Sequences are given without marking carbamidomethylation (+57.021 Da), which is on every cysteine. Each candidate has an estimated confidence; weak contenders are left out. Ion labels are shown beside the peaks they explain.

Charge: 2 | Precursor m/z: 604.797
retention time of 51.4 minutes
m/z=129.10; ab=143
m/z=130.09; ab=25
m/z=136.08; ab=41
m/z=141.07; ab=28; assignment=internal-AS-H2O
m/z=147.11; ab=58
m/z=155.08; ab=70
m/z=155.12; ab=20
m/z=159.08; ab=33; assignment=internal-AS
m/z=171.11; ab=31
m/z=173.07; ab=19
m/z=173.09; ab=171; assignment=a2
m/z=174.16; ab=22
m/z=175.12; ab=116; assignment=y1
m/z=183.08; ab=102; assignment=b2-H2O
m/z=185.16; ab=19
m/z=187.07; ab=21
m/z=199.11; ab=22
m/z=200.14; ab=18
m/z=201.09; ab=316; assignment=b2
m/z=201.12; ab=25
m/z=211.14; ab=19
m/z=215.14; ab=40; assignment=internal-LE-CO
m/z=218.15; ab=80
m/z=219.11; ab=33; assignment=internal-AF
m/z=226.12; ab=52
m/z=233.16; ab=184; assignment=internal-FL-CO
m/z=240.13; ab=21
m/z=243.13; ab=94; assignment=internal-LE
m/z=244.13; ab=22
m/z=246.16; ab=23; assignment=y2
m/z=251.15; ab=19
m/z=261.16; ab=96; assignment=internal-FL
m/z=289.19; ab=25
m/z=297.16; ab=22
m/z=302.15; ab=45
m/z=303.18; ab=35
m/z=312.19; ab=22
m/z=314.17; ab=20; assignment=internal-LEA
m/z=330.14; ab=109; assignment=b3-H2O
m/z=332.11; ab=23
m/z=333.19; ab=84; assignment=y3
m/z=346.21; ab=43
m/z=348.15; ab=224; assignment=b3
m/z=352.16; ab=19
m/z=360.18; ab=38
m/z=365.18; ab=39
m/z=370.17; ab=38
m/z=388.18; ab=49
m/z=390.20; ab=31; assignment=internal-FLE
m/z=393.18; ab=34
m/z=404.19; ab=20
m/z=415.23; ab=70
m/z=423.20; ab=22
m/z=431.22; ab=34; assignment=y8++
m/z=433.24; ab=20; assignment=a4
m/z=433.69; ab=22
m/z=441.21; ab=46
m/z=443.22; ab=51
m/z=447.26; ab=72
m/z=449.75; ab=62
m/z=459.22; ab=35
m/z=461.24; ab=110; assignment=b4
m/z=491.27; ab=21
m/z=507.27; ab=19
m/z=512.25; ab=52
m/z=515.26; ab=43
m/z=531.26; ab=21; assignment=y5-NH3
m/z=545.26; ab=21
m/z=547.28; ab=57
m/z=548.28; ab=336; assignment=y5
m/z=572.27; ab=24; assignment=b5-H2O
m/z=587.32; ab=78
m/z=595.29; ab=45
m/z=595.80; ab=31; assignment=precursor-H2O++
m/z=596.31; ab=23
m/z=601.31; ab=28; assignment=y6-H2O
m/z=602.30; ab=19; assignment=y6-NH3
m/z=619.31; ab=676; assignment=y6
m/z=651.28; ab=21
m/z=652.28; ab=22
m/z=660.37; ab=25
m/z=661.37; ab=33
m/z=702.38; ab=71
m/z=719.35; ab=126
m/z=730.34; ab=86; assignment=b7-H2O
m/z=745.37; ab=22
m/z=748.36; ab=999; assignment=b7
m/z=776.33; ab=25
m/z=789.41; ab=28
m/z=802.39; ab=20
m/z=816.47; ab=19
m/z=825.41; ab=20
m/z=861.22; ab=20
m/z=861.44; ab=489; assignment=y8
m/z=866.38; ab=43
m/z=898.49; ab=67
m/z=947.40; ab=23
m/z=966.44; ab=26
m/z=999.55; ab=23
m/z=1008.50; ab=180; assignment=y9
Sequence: EAFLEASQSAR (high)
Elemental formula: C51H81N15O19 | Monoisotopic mass: 1207.5833 Da | Share of listed intensity explained: 65% | Bonds covered: 9 of 10 | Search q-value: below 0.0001 | Source protein: Squalene monooxygenase (Sqle, A0A8C2LVW3) | Position in protein: 376-386 | Species: Cricetulus griseus | Precursor neutral mass: 1207.579 Da

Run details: The origin of the sample is Cricetulus griseus. The sample: strain: CHO-K1 (monoclonal antibody producing); material: cells; medium: SFM-II; treatment: temperature shift to 31 °C. The digest was prepared with trypsin. Instrument: Orbitrap Eclipse (fragmentation by HCD).